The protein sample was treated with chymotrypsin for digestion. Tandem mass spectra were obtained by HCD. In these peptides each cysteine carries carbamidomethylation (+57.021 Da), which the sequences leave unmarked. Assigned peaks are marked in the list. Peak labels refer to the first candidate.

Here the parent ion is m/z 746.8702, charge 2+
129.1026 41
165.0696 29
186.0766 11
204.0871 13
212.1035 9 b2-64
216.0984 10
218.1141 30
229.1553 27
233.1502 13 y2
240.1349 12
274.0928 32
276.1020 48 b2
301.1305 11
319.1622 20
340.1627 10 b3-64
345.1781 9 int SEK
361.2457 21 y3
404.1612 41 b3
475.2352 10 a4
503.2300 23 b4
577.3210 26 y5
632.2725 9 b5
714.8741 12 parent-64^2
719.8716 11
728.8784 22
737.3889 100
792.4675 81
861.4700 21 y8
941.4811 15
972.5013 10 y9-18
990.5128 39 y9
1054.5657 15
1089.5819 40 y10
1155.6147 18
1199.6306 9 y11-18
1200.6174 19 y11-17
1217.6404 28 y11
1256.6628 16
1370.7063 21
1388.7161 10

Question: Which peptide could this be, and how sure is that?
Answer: M(+15.99)QQVENGLSEKTL (prob. 99%)

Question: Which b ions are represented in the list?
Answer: b2, b3, b4 and b5.

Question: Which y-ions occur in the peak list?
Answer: y2, y3, y5, y8, y9, y10 and y11.

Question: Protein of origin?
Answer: Plasma serine protease inhibitor (SERPINA5, P05154), residues 275 to 287.